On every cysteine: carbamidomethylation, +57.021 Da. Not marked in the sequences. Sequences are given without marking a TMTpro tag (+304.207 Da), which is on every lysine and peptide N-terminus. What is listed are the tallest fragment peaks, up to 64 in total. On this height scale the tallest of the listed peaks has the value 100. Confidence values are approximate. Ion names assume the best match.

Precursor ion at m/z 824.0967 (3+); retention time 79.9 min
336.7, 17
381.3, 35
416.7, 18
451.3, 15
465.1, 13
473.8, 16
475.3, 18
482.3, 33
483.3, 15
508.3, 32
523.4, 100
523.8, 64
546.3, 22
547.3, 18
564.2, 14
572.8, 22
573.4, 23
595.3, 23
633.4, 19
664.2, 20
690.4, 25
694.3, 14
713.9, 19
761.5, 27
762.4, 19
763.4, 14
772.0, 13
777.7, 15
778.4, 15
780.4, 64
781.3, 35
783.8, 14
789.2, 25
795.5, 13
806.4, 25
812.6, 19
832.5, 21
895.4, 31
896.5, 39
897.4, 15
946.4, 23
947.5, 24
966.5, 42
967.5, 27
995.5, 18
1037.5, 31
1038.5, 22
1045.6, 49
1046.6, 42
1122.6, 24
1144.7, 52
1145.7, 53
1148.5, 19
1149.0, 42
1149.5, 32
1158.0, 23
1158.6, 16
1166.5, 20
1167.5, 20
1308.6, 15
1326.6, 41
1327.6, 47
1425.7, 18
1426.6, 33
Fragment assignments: 482.3: y4, 595.3: y5, 780.4: y7, 895.4: y8, 966.5: y9, 1037.5: y10, 1166.5: y11, 1326.6: y12, 664.2: y12^2, 1425.7: y13, 475.3: b2, 546.3: b3, 633.4: b4, 690.4: b5, 761.5: b6, 832.5: b7, 946.4: b8, 1045.6: b9, 1144.7: b10, 995.5: b18^2, 1149.0: b21^2, 1308.6: y12-H2O, 483.3: y4 13C, 781.3: y7 13C, 967.5: y9 13C, 1038.5: y10 13C
Best match: GLASGAANVVCEAADGQLGLHR
Certainty: very high, 99%
Other possibilities: none in contention
Mods: only the fixed ones | Molecular formula: C97[13C]7H173N31[15N]2O34S | Calculated monoisotopic mass: 2469.2719 Da | Matched intensity: 44% | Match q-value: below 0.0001 | From protein: Ribosomal-protein-S5p-alanine acetyltransferase (KY5_7300, A0A291QL81) | Protein positions: 111-132 | Organism: Streptomyces formicae | Order not shown by the fragments: G1-L2, G16-Q17, G19-H21

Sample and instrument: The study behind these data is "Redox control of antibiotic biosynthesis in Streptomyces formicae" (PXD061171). Sample: Streptomyces formicae. Recorded for this sample: material: whole-cell biomass; medium: SFM agar; time: 5 days growth. Digestion protease: trypsin. The measurements used Orbitrap Eclipse as the mass spectrometer and CID for fragmentation. Fragment masses are of low resolution, good to about 0.5 m/z.